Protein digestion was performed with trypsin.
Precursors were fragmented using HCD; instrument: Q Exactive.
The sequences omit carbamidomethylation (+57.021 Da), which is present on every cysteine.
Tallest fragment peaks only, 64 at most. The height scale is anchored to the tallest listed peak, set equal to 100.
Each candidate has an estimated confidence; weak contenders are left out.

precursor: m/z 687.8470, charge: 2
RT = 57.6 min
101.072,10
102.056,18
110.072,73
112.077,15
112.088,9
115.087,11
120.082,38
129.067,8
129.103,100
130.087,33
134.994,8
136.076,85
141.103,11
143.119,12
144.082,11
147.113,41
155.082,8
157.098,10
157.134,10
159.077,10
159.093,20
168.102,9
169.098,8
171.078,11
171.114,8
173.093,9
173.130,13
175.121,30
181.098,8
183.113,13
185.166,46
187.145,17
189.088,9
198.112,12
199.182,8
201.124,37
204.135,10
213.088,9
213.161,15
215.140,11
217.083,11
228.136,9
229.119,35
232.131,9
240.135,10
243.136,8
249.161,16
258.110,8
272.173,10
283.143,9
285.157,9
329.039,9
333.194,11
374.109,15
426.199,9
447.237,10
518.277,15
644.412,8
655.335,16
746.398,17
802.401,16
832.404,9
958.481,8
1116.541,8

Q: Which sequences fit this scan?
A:
  IDTSGVFHANWK - 0.99

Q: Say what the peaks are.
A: imm(H) (110.07), imm(F) (120.08), y1-H2O (129.10), y1-NH3 (130.09), y1 (147.11), imm(W) (159.09), a2 (201.12), b2 (229.12), y2 (333.19), y3 (447.24), y4 (518.28), y5 (655.34), y6 (802.40), y8 (958.48)

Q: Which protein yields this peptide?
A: 6-phosphogluconate dehydrogenase, decarboxylating (gnd, Q1PUZ1, Kuenenia stuttgartiensis), residues 459 to 470.

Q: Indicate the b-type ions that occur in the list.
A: b2.

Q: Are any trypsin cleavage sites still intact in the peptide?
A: Missed cleavages: none.